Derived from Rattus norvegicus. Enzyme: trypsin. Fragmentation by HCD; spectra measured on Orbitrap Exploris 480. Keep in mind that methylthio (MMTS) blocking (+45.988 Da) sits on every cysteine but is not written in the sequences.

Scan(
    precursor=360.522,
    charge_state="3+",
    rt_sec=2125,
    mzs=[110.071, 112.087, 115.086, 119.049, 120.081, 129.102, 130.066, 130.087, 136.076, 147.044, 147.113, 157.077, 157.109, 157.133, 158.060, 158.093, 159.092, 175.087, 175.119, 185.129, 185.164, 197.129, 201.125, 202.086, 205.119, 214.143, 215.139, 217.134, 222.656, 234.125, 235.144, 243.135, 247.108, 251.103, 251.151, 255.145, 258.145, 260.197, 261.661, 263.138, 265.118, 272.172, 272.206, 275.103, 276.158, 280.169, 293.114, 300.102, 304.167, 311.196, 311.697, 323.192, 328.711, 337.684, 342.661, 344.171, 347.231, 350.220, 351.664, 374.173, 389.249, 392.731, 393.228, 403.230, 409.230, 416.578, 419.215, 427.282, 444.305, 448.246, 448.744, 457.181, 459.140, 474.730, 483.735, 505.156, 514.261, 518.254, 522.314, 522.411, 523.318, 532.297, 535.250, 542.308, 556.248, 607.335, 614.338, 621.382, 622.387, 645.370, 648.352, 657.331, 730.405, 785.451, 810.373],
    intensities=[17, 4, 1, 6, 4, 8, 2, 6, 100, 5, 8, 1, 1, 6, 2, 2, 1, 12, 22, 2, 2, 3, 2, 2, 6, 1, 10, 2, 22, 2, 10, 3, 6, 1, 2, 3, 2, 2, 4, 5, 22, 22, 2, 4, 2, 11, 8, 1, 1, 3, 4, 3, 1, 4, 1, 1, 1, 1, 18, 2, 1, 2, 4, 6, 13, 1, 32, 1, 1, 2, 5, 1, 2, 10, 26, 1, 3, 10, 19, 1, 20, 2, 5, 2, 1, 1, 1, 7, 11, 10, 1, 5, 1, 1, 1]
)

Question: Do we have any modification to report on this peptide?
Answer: None to report.

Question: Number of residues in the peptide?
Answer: Peptide length = 8 residues.

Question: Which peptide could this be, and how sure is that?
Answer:
- LEYDDLRR | 0.99

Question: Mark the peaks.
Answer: 175.12: y1 +R, 444.31: y3 +LR, 222.66: y3^2, 280.17: y4^2 +D, 337.68: y5^2 +D, 419.22: y6^2 +Y, 483.74: y7^2 +E, 243.14: b2 +LE, 157.11: y1-18, 158.09: y1-17, 427.28: y3-17, 214.14: y3-17^2, 542.31: y4-17, 657.33: y5-17, 474.73: y7-18^2, 215.14: a2, 265.12: EY-28 internal, 275.10: EY-18 internal, 293.11: EY internal, 112.09: imm(R-17), 136.08: imm(Y)

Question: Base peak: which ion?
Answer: The ion imm(Y) accounts for m/z 136.076: the immonium ion of tyrosine.

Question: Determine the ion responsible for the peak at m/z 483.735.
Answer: m/z 483.735 represents y7^2, namely the last 7 residues (EYDDLRR), charge 2+.

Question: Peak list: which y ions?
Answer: y1, y3, y4, y5, y6 and y7.

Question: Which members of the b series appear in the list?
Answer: b2.